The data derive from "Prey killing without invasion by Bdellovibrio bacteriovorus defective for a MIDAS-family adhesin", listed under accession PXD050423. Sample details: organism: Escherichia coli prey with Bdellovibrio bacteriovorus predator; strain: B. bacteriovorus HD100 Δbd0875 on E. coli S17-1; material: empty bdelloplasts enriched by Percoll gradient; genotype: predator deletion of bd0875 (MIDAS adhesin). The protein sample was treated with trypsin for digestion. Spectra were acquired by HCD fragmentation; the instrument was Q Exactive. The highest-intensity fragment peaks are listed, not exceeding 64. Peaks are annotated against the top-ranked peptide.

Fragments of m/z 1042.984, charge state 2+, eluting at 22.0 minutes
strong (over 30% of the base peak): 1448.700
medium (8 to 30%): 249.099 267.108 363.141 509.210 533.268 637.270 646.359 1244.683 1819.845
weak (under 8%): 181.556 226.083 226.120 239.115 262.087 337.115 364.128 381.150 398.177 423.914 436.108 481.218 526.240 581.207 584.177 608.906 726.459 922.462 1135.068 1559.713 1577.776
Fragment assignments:
533.268 → y5
646.359 → y6 +L
922.462 → y8 +FE
1448.700 → y13
267.108 → b2 +HE
381.150 → b3 +N
509.210 → b4 +Q
637.270 → b5 +Q
1559.713 → y14-NH3
249.099 → b2-H2O
363.141 → b3-H2O
364.128 → b3-NH3
239.115 → a2
481.218 → a4
226.120 → int(QP)
Proposed sequence: HENQQPQTEAFELSAAER (high)
Modifications: none; Intensity explained: 75%; Bonds covered: 7 of 17; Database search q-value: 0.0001; Order taken from the database: H1-E2, P6-A10, F11-E12, S14-R18